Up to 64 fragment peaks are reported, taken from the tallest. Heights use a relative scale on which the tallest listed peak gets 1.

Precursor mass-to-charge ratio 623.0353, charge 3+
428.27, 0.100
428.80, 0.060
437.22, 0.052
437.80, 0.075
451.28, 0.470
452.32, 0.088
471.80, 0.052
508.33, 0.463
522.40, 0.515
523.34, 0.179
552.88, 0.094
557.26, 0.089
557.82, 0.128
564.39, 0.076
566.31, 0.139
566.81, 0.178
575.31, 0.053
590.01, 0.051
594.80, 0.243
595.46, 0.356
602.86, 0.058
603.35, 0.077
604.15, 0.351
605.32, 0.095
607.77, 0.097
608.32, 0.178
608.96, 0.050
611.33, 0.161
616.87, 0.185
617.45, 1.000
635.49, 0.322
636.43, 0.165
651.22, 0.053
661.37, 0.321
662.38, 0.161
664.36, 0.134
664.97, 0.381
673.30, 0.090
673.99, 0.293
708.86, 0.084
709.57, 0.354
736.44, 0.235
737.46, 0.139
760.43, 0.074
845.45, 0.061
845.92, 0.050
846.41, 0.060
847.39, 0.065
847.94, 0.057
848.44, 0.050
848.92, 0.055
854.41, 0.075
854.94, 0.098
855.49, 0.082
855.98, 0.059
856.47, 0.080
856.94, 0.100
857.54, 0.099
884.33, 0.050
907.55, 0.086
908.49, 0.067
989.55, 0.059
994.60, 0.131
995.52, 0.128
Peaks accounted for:
* 451.28 = y1 +K[+304.2071]
* 522.40 = y2 +A
* 635.49 = y3 +L
* 736.44 = y4 +T
* 604.15 = y8(2+)
* 760.43 = b5
* 907.55 = b6 +F
* 994.60 = b7 +S
* 566.31 = b8(2+) +H
* 616.87 = b9(2+) +T
* 673.30 = b10(2+) +L
* 708.86 = b11(2+) +A
* 664.36 = b10-H2O(2+)
* 661.37 = b4 or y9(2+)
* 452.32 = y1 13C
* 523.34 = y2 13C
* 636.43 = y3 13C
* 737.46 = y4 13C
First choice: [+304.2071]-GALDVFSHTLAK[+304.2071]
Est. probability: 0.99
Alternative assignments: none close
Share of listed intensity explained: 37%
Backbone bonds with an ion: 8 of 11
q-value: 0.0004
Protein match: 3-oxoacyl-[acyl-carrier protein] reductase (KY5_7357c, A0A291QLQ4)
Location: 165-176
Organism: Streptomyces formicae

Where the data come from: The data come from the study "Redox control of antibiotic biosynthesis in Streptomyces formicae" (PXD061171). The specimen is from Streptomyces formicae. Conditions of this sample: material: whole-cell biomass; medium: SFM agar; time: 5 days growth. The proteins underwent trypsin digestion. Acquisition: CID on Orbitrap Eclipse. Fragments were measured at unit resolution, so match them within 0.5 m/z.